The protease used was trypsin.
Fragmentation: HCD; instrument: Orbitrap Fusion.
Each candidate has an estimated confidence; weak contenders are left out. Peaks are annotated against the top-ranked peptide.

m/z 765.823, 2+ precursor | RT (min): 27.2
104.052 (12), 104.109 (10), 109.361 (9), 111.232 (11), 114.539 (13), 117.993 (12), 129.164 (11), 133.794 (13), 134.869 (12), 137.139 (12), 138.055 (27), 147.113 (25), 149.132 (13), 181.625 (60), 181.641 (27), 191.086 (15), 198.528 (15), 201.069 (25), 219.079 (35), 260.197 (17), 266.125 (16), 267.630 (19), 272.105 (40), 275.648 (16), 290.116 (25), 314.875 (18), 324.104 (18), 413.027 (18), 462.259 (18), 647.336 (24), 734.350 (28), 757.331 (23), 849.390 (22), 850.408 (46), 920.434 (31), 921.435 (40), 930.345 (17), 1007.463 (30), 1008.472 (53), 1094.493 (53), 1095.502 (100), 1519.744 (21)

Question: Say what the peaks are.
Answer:
1094.493,y11
272.105,b3-H2O
219.079,b2
920.434,y9
1007.463,y10
201.069,b2-H2O
290.116,b3
147.113,y1
647.336,y6
849.390,y8
462.259,y4
260.197,y2
191.086,a2
104.052,imm. M

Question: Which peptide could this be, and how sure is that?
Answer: MSAM[Oxidation]SSASDNASDLK
Match probability: 99%
Other contenders: n/a

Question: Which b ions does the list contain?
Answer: b2 and b3.

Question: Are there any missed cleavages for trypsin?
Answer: It has none.

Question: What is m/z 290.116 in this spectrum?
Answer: The ion at m/z 290.116 is b3, corresponding to the first 3 residues (MSA), charge 1+.

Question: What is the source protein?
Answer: ATP synthase gamma chain 1, chloroplastic (ATPC1, Q01908), residues 329 to 343 (other genes whose proteins hold it: 2).